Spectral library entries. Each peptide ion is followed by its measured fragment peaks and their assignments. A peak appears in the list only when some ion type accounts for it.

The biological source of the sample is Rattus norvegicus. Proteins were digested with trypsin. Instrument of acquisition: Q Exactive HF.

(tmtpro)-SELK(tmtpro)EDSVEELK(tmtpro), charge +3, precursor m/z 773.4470
305.214 [41] [whole tag]
392.246 [21] [b1]
451.320 [75] [y1]
521.289 [22] [b2]
564.404 [41] [y2]
634.373 [18] [b3]
693.447 [34] [y3]
822.489 [46] [y4]
921.561 [13] [y5]
1008.589 [63] [y6]
1066.676 [15] [b4]
1123.620 [22] [y7]
1195.717 [17] [b5]
1252.660 [22] [y8]
1310.743 [100] [b6]
1397.779 [36] [b7]
1468.852 [20] [a8]
1496.845 [30] [b8]
1625.887 [39] [b9]
1684.964 [11] [y9]
1754.929 [66] [b10]
1798.048 [14] [y10]
1868.014 [32] [b11]
Estimated confidence: 0.99

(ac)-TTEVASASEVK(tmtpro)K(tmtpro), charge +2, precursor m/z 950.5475
213.087 [4] [internal-TE-H2O]
227.102 [14] [b2-H2O]
231.097 [7] [internal-TE]
305.214 [6] [whole tag]
330.166 [2] [internal-TEV]
346.161 [2] [a3]
356.145 [23] [b3-H2O]
374.155 [40] [b3]
445.229 [3] [a4]
451.320 [17] [y1]
455.213 [2] [b4-H2O]
473.224 [32] [b4]
544.261 [14] [b5]
613.282 [5] [b6-H2O]
631.293 [3] [b6]
684.320 [6] [b7-H2O]
748.451 [2] [internal-SEVK(tmtpro)]
883.621 [25] [y2]
982.690 [17] [y3]
1093.725 [2] [y4-H2O]
1111.737 [11] [y4]
1198.769 [33] [y5]
1269.805 [23] [y6]
1338.824 [3] [y7-H2O]
1356.834 [45] [y7]
1409.862 [3] [y8-H2O]
1421.778 [2] [a11]
1427.871 [46] [y8]
1449.775 [10] [b11]
1526.939 [17] [y9]
1637.969 [2] [y10-H2O]
1655.981 [5] [y10]
1757.028 [7] [y11]
1900.086 [100] [p]
Estimated confidence: 0.99

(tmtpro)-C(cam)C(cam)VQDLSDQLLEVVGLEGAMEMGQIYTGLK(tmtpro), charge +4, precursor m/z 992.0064
136.076 [7] [Imm-Y]
157.097 [3] [internal-VG]
201.123 [4] [internal-LS]
243.134 [6] [internal-LE]
244.093 [10] [internal-QD]
261.090 [4] [internal-ME]
305.214 [3] [whole tag]
317.128 [4] [internal-MGQ]
331.125 [10] [internal-SDQ]
357.177 [4] [internal-QDL]
444.210 [5] [internal-QDLS]
451.320 [44] [y1]
465.245 [4] [b1]
564.404 [15] [y2]
621.425 [37] [y3]
625.276 [6] [b2]
722.473 [39] [y4]
724.344 [24] [b3]
852.402 [28] [b4]
867.529 [4] [y5-H2O]
885.536 [52] [y5]
967.429 [57] [b5]
998.620 [16] [y6]
1080.513 [69] [b6]
1149.535 [6] [b7-H2O]
1167.545 [36] [b7]
1183.700 [14] [y8]
1264.562 [5] [b8-H2O]
1282.573 [23] [b8]
1314.742 [8] [y9]
1392.619 [9] [b9-H2O]
1410.631 [35] [b9]
1443.785 [6] [y10]
1505.702 [11] [b10-H2O]
1523.715 [100] [b10]
1636.800 [16] [b11]
1765.841 [12] [b12]
1864.909 [5] [b13]
1983.014 [12] [p²⁺]
Estimated confidence: 0.99